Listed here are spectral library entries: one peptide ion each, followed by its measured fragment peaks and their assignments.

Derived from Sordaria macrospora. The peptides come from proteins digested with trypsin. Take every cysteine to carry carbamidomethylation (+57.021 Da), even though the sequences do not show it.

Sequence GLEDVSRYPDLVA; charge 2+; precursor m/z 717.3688
102.055	6	E immonium
120.081	6	?
129.102	7	?
136.076	9	Y immonium
143.118	38	a2
171.113	25	b2
175.119	4	?
185.165	5	?
189.124	21	y2
196.795	6	?
213.087	18	int. PD
245.076	5	int. ED
300.155	6	b3
326.171	15	int. PDL
376.150	5	int. YPD
415.181	10	b4
425.238	6	int. PDLV
486.254	7	?
514.273	4	?
609.311	5	?
619.286	14	?
623.303	5	b11++
732.355	9	?
757.383	26	b7
812.398	4	?
831.433	9	?
833.397	11	?
892.449	13	?
920.469	47	y8
927.420	5	?
946.463	10	?
962.419	15	?
979.440	4	?
1019.534	8	y9
1075.511	14	?
1132.526	100	b10
1134.596	21	y10
1146.534	4	?
1245.616	72	b11
1263.610	8	y11
Probability correct: 99%